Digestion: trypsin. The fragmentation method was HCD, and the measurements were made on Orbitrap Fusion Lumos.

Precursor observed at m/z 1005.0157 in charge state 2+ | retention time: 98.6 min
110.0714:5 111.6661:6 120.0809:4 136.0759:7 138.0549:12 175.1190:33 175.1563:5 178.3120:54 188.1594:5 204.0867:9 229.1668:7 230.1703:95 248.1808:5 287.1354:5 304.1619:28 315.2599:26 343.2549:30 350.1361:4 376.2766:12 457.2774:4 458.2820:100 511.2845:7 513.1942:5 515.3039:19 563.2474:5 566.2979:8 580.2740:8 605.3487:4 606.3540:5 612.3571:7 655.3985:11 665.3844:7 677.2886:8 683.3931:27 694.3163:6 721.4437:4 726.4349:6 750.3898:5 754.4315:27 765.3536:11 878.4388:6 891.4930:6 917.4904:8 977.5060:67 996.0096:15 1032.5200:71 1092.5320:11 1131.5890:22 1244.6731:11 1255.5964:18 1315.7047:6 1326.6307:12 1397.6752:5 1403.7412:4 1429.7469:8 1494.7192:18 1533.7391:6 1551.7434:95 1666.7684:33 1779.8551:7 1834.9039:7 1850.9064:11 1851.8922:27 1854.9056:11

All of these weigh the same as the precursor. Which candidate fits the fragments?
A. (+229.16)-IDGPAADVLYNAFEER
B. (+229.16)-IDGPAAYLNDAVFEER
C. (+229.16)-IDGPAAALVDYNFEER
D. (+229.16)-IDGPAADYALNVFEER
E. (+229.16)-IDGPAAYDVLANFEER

E = (+229.16)-IDGPAAYDVLANFEER. b and y ions with a match: 19 for A, 20 for B, 19 for C, 19 for D and 27 for E.

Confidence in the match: 99%
Peak identities: 175.12: y1 +R | 304.16: y2 +E | 580.27: y4 +FE | 694.32: y5 +N | 765.35: y6 +A | 878.44: y7 +L | 977.51: y8 +V | 1092.53: y9 +D | 1255.60: y10 +Y | 1326.63: y11 +A | 1397.68: y12 +A | 1494.72: y13 +P | 1551.74: y14 +G | 1666.77: y15 +D | 343.25: b1 +(+229.16)-I | 458.28: b2 +D | 515.30: b3 +G | 612.36: b4 +P | 683.39: b5 +A | 754.43: b6 +A | 917.49: b7 +Y | 1032.52: b8 +D | 1131.59: b9 +V | 1244.67: b10 +L | 1315.70: b11 +A | 1429.75: b12 +N | 1834.90: b15 +FEE | 287.14: y2-NH3 | 563.25: y4-NH3 | 677.29: y5-NH3 | 1533.74: y14-H2O | 665.38: b5-H2O | 315.26: a1 | 655.40: a5 | 726.43: a6 | 996.01: precursor-H2O 2+ | 350.14: AYD internal | 120.08: F immonium | 136.08: Y immonium | 230.17: cleaved tag